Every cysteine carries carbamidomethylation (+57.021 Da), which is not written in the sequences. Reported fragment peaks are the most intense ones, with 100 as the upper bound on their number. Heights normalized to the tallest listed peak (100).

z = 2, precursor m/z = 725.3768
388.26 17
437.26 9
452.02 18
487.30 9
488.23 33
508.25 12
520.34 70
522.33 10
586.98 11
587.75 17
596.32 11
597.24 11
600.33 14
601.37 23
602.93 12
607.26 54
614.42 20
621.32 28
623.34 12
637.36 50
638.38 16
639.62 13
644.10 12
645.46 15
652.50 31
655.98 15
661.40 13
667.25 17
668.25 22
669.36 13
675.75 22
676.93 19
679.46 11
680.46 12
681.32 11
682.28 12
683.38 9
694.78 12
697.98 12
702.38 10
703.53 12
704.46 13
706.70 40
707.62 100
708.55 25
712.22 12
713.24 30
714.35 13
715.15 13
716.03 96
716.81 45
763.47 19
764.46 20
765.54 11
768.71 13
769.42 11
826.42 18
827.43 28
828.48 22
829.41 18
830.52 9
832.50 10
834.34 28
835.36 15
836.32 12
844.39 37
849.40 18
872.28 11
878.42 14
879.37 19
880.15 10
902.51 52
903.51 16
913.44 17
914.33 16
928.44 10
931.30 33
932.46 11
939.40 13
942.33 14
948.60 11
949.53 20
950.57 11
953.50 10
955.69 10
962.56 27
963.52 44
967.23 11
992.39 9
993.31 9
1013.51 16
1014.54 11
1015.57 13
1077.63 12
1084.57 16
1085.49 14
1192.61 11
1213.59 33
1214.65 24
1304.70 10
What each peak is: {"488.23": "y4", "601.37": "y5 +L", "829.41": "y7 +EV", "1013.51": "y9 +AL", "1084.57": "y10 +A", "1213.59": "y11 +E", "607.26": "y11++", "437.26": "b4", "508.25": "b5 +A", "621.32": "b6 +L", "849.40": "b8 +EV", "962.56": "b9 +L", "652.50": "b12++ +GFH", "716.03": "p-H2O++", "830.52": "y7 13C", "1014.54": "y9 13C", "1085.49": "y10 13C", "1214.65": "y11 13C"}
Best candidate: VHEAALEVLGFHQ (prob. 0.99)
Elemental formula: C66H100N18O19; Theoretical neutral mass: 1448.7412 Da; Mass error: -1.5 ppm; Matched intensity: 24%; Bond coverage: 8 of 12; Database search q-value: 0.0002; Organism: Ceratopteris richardii

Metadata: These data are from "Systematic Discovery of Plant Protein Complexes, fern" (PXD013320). Source organism: Ceratopteris richardii. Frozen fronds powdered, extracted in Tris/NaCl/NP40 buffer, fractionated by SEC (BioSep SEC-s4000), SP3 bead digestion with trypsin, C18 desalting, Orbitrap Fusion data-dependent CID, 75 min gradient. Conditions of this sample: run type: fraction series; material: frond extract; extract: native extract, size exclusion chromatography. Cleaved with trypsin. The data come from Orbitrap Fusion. Expect fragment mass errors of up to 0.5 m/z.